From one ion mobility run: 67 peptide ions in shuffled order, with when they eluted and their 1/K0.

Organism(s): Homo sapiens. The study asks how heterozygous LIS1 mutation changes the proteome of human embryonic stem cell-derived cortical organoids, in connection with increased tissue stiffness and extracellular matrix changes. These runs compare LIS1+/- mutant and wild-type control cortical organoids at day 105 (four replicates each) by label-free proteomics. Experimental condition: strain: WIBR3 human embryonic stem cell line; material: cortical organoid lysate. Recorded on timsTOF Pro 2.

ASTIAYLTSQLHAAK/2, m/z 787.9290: 49.5 min, 1/K0 1.065
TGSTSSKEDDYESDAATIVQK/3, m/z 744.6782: 32.8 min, 1/K0 0.939
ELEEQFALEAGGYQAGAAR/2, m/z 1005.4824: 54.1 min, 1/K0 1.116
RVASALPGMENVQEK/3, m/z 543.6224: 30.6 min, 1/K0 0.862
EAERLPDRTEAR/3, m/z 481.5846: 8.5 min, 1/K0 0.754
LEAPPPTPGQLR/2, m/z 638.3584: 33.8 min, 1/K0 0.897
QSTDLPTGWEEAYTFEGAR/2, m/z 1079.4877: 63.7 min, 1/K0 1.146
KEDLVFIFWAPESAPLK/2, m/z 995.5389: 85.6 min, 1/K0 1.123
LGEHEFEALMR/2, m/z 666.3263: 49.5 min, 1/K0 0.930
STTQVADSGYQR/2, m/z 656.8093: 10.9 min, 1/K0 0.896
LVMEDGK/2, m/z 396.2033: 10.8 min, 1/K0 0.702
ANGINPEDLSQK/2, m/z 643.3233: 27.5 min, 1/K0 0.903
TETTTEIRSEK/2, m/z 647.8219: 23.8 min, 1/K0 0.917
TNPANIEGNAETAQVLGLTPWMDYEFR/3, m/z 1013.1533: 88.9 min, 1/K0 1.008
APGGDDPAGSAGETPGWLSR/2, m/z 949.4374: 45.5 min, 1/K0 1.053
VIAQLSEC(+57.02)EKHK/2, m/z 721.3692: 24.2 min, 1/K0 0.954
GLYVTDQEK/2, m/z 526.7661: 18.9 min, 1/K0 0.863
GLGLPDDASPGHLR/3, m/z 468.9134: 39.0 min, 1/K0 0.751
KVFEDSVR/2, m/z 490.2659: 11.0 min, 1/K0 0.828
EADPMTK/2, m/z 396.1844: 4.9 min, 1/K0 0.710
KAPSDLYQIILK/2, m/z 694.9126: 55.4 min, 1/K0 0.986
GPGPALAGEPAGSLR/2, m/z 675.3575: 35.5 min, 1/K0 0.961
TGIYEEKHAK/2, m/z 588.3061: 3.5 min, 1/K0 0.879
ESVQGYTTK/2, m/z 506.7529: 9.8 min, 1/K0 0.804
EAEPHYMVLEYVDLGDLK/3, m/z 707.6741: 73.3 min, 1/K0 0.876
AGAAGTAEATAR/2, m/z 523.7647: 4.3 min, 1/K0 0.827
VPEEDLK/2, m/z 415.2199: 12.3 min, 1/K0 0.741
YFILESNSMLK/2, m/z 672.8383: 59.1 min, 1/K0 0.933
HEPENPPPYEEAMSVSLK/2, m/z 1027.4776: 48.5 min, 1/K0 1.137
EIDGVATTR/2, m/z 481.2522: 14.8 min, 1/K0 0.774
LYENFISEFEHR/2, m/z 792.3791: 59.7 min, 1/K0 1.035
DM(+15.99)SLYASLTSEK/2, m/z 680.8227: 46.5 min, 1/K0 0.943
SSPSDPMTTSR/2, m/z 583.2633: 12.8 min, 1/K0 0.833
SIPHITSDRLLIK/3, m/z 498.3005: 42.9 min, 1/K0 0.757
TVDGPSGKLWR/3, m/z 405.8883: 25.0 min, 1/K0 0.735
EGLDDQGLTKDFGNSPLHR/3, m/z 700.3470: 46.5 min, 1/K0 0.916
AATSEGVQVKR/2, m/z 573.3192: 4.1 min, 1/K0 0.889
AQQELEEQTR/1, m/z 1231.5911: 9.0 min, 1/K0 1.509
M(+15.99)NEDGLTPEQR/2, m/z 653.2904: 13.9 min, 1/K0 0.880
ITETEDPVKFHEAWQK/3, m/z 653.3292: 37.4 min, 1/K0 0.872
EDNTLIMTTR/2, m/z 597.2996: 31.7 min, 1/K0 0.871
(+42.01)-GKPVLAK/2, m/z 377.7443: 19.7 min, 1/K0 0.704
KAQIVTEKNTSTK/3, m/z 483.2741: 3.6 min, 1/K0 0.769
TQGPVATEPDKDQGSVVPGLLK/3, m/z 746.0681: 47.7 min, 1/K0 0.920
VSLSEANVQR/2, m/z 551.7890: 22.1 min, 1/K0 0.837
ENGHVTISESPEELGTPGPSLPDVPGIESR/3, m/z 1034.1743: 63.1 min, 1/K0 1.000
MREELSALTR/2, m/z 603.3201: 26.8 min, 1/K0 0.892
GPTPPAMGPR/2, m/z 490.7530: 18.6 min, 1/K0 0.786
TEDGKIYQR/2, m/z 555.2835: 6.5 min, 1/K0 0.873
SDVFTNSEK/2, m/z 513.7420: 12.6 min, 1/K0 0.825
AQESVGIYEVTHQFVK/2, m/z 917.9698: 53.8 min, 1/K0 1.134
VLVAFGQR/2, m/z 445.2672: 34.1 min, 1/K0 0.764
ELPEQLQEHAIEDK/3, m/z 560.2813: 35.5 min, 1/K0 0.814
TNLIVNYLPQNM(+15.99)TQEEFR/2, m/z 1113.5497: 61.9 min, 1/K0 1.175
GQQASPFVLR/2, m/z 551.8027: 36.1 min, 1/K0 0.852
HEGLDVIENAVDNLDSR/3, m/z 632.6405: 65.6 min, 1/K0 0.805
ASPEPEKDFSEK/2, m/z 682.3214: 12.9 min, 1/K0 0.930
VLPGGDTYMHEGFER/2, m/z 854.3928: 40.8 min, 1/K0 1.081
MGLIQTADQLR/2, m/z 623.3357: 47.3 min, 1/K0 0.896
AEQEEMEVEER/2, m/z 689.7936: 17.6 min, 1/K0 0.914
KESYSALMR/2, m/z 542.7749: 16.7 min, 1/K0 0.845
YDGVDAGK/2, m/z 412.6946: 7.4 min, 1/K0 0.734
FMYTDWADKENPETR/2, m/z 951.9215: 45.6 min, 1/K0 1.102
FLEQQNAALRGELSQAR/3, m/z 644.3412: 43.8 min, 1/K0 0.894
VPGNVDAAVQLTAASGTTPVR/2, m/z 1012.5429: 52.7 min, 1/K0 1.125
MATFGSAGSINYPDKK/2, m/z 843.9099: 34.9 min, 1/K0 1.124
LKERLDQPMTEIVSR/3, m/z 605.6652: 40.4 min, 1/K0 0.810